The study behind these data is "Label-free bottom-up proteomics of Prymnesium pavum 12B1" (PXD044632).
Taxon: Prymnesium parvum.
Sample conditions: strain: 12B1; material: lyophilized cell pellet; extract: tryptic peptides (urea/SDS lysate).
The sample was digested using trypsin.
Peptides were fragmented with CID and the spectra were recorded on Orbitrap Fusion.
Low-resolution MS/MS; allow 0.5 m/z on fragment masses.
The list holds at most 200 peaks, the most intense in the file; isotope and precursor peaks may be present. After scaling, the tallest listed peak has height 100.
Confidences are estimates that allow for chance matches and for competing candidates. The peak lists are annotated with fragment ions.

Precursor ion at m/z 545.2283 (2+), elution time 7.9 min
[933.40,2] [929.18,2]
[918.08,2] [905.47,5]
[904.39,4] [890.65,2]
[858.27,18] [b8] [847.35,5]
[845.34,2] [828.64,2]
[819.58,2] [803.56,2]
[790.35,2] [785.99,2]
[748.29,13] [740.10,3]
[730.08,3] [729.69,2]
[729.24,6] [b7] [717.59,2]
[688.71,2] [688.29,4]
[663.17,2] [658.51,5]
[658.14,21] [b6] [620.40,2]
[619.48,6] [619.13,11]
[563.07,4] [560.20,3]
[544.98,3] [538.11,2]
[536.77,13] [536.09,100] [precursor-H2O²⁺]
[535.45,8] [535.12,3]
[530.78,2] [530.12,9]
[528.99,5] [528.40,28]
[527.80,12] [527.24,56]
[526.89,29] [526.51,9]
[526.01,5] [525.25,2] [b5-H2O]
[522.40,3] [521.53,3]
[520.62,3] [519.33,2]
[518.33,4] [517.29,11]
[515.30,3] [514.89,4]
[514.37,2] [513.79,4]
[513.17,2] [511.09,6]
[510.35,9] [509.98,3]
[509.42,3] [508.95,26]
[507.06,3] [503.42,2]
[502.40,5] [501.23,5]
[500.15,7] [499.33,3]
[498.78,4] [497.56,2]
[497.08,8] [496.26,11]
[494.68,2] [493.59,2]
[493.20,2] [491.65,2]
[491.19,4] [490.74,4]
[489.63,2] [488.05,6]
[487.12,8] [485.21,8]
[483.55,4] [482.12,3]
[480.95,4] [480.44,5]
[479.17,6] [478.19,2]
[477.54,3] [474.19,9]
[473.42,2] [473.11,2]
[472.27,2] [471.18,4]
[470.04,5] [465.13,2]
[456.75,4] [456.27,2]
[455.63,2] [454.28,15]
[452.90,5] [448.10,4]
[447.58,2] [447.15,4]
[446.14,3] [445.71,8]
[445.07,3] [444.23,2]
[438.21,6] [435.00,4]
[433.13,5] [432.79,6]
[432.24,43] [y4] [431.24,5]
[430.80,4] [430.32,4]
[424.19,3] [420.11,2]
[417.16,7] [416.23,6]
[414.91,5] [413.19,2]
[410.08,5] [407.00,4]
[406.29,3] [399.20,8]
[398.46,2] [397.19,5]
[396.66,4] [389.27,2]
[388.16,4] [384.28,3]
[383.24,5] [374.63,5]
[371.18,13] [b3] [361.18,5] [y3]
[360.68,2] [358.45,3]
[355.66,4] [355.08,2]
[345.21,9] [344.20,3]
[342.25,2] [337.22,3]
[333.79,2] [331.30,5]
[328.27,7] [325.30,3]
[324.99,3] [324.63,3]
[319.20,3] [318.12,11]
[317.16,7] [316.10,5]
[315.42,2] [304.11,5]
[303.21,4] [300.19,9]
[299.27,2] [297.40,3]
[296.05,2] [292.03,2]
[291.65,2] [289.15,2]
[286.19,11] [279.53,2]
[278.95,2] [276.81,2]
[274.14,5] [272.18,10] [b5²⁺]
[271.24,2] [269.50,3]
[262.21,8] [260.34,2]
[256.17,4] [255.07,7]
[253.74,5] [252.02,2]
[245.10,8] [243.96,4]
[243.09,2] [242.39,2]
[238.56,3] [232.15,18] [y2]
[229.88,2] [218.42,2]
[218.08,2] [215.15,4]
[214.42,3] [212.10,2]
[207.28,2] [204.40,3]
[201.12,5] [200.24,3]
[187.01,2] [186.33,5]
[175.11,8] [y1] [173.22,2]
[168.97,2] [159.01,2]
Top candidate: (ac)-GDRGDDAEGR
Match probability: 99%
Chemical formula: C40H64N16O20
Calculated mass: 1088.4483 Da
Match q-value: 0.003
Source protein: RRM domain-containing protein (AB1Y20_015521, A0AB34JX08)
Position in protein: 2-11